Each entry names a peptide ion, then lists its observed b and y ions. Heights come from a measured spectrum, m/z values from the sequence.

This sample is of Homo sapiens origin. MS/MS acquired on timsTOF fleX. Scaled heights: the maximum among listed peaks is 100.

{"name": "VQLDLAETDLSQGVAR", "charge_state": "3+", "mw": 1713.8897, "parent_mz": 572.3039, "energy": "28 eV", "msms": [[246.156, 36, "y2"], [345.224, 27, "y3"], [402.246, 100, "y4"], [456.245, 20, "b4"], [473.751, 33, "y9 2+"], [530.305, 52, "y5"], [569.329, 15, "b5"], [617.337, 48, "y6"], [640.366, 39, "b6"], [730.421, 44, "y7"], [744.389, 41, "y14 2+"], [769.409, 46, "b7"], [845.448, 53, "y8"], [870.457, 21, "b8"], [946.495, 49, "y9"], [985.484, 23, "b9"], [1075.538, 12, "y10"], [1146.575, 19, "y11"]]}

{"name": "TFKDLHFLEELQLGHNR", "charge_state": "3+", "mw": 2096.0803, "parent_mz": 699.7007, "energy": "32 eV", "msms": [[289.162, 73, "y2"], [483.242, 39, "y4"], [566.295, 93, "b9 2+"], [596.326, 69, "y5"], [604.823, 39, "y10 2+"], [605.329, 30, "b5"], [630.817, 98, "b10 2+"], [678.357, 69, "y11 2+"], [687.359, 53, "b11 2+"], [724.385, 78, "y6"], [742.388, 100, "b6"], [746.886, 76, "y12 2+"], [751.388, 61, "b12 2+"], [803.428, 72, "y13 2+"], [807.930, 69, "b13 2+"], [836.441, 72, "b14 2+"], [837.469, 34, "y7"], [860.942, 86, "y14 2+"], [889.457, 13, "b7"], [924.989, 12, "y15 2+"], [966.512, 50, "y8"], [1095.554, 50, "y9"], [1131.583, 74, "b9"], [1208.638, 12, "y10"], [1260.626, 27, "b10"], [1373.710, 69, "b11"]]}

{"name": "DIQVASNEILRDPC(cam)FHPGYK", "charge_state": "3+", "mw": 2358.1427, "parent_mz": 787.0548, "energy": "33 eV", "msms": [[229.118, 33, "b2"], [357.177, 33, "b3"], [367.198, 46, "y3"], [456.245, 84, "b4"], [464.250, 17, "y4"], [503.234, 59, "y8 2+"], [527.282, 29, "b5"], [614.314, 48, "b6"], [638.798, 41, "y10 2+"], [677.852, 41, "b12 2+"], [695.340, 28, "y11 2+"], [728.357, 22, "b7"], [748.378, 45, "y6"], [751.882, 35, "y12 2+"], [816.404, 48, "y13 2+"], [857.400, 11, "b8"], [873.425, 29, "y14 2+"], [916.941, 36, "y15 2+"], [952.460, 100, "y16 2+"], [996.983, 43, "b17 2+"], [1001.994, 86, "y17 2+"], [1005.461, 12, "y8"], [1066.023, 55, "y18 2+"], [1107.026, 32, "b19 2+"], [1120.488, 32, "y9"], [1354.696, 18, "b12"]]}

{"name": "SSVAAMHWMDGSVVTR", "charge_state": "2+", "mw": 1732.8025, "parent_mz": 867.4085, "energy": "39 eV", "msms": [[276.167, 56, "y2"], [345.177, 90, "b4"], [416.214, 71, "b5"], [547.254, 48, "b6"], [618.357, 61, "y6"], [684.313, 19, "b7"], [733.384, 100, "y7"], [864.424, 21, "y8"], [870.393, 51, "b8"], [1001.433, 63, "b9"], [1050.504, 39, "y9"], [1116.460, 89, "b10"], [1187.563, 44, "y10"], [1318.603, 50, "y11"], [1359.582, 42, "b13"]]}

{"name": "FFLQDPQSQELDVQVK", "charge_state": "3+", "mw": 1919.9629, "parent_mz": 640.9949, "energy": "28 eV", "msms": [[295.144, 54, "b2"], [351.213, 58, "y6 2+"], [374.240, 14, "y3"], [408.228, 20, "b3"], [473.308, 30, "y4"], [479.764, 39, "y8 2+"], [523.280, 25, "y9 2+"], [536.287, 77, "b4"], [588.335, 72, "y5"], [635.836, 27, "y11 2+"], [651.314, 100, "b5"], [693.349, 61, "y12 2+"], [701.419, 51, "y6"], [748.366, 34, "b6"], [757.378, 52, "y13 2+"], [813.920, 89, "y14 2+"], [830.462, 75, "y7"], [876.425, 55, "b7"], [958.520, 95, "y8"], [963.457, 25, "b8"], [1045.552, 50, "y9"], [1220.558, 34, "b10"]]}

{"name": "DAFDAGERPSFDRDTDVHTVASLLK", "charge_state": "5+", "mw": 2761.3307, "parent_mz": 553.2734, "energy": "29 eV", "msms": [[434.766, 100, "y8 2+"], [460.313, 76, "y4"], [484.300, 76, "y9 2+"], [531.350, 35, "y5"], [630.419, 21, "y6"], [731.466, 78, "y7"], [732.829, 74, "b13 2+"], [840.866, 57, "b15 2+"]]}

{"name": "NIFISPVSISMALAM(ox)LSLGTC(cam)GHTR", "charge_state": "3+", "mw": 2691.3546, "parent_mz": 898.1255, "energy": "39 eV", "msms": [[228.134, 28, "b2"], [276.167, 20, "y2"], [375.203, 20, "b3"], [488.287, 52, "b4"], [575.319, 41, "b5"], [630.278, 19, "y5"], [672.372, 31, "b6"], [731.325, 36, "y6"], [771.440, 20, "b7"], [788.347, 28, "y7"], [858.472, 22, "b8"], [861.410, 27, "y16 2+"], [901.431, 28, "y8"], [961.468, 24, "y18 2+"], [971.556, 25, "b9"], [988.463, 20, "y9"], [1011.002, 56, "y19 2+"], [1059.529, 62, "y20 2+"], [1101.547, 7, "y10"], [1103.045, 100, "y21 2+"], [1159.587, 45, "y22 2+"], [1233.121, 76, "y23 2+"]]}

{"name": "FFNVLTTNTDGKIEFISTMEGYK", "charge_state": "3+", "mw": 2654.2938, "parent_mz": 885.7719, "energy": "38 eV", "msms": [[295.144, 43, "b2"], [367.198, 23, "y3"], [409.187, 29, "b3"], [496.240, 22, "y4"], [508.255, 56, "b4"], [621.340, 18, "b5"], [627.281, 4, "y5"], [722.387, 42, "b6"], [723.371, 21, "y12 2+"], [726.380, 28, "b13 2+"], [728.328, 24, "y6"], [790.901, 53, "b14 2+"], [815.360, 27, "y7"], [823.435, 23, "b7"], [864.436, 29, "b15 2+"], [928.444, 38, "y8"], [967.464, 38, "y17 2+"], [1017.988, 75, "y18 2+"], [1074.530, 100, "y19 2+"], [1075.513, 35, "y9"], [1124.064, 23, "y20 2+"], [1153.552, 14, "b10"], [1173.570, 25, "b21 2+"], [1181.086, 34, "y21 2+"], [1204.555, 34, "y10"], [1254.620, 53, "y22 2+"], [1255.101, 5, "b22 2+"], [1317.640, 38, "y11"], [1338.669, 11, "b12"]]}